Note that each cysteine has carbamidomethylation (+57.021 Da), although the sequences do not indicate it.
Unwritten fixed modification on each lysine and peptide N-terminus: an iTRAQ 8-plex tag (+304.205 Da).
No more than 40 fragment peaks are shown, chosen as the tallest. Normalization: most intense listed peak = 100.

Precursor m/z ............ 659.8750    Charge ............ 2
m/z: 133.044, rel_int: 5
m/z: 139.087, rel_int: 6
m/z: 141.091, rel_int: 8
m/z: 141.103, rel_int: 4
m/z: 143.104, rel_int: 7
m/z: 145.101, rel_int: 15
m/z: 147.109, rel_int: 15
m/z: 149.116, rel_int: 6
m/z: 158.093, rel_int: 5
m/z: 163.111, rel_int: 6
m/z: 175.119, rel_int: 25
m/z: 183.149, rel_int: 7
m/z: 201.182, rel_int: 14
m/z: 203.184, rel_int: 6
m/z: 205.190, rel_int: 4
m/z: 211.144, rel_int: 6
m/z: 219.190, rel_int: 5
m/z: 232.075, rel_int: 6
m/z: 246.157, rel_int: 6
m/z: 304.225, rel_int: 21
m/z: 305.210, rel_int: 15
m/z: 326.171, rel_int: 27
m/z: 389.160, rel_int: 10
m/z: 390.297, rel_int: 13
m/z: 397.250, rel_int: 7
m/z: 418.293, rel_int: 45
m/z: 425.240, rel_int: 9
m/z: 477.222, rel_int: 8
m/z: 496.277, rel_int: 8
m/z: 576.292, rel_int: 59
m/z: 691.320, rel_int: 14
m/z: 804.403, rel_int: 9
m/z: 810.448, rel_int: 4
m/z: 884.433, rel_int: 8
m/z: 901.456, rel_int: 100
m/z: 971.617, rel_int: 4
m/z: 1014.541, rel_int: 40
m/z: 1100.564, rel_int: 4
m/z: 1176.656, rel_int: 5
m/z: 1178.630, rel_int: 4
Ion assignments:
901.46 → y8
576.29 → y5
418.29 → b1
326.17 → internal PLD
175.12 → y1
691.32 → y6
390.30 → a1
389.16 → y3-NH3
425.24 → internal PLDV
804.40 → y7
884.43 → y8-NH3
477.22 → y4
496.28 → internal PLDVA
183.15 → internal PL-CO
246.16 → y2
211.14 → internal PL
232.08 → internal AC
133.04 → immonium C(cam)
158.09 → y1-NH3
Interpretation: LPLDVACAR [99%]
Monoisotopic mass: 1317.7382 Da
Intensity explained: 65%
Cleavages seen: 7 of 8
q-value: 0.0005
Neutral mass: 1317.735 Da
Order not shown by the fragments: A6-C7

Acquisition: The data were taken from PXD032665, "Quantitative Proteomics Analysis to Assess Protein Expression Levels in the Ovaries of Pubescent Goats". The origin of the sample is Capra hircus. Sample conditions: strain: Anhui white goat; material: ovary; itraq mix: prepubertal and pubertal ovaries. The proteins were cleaved with trypsin. MS used: Q Exactive HF.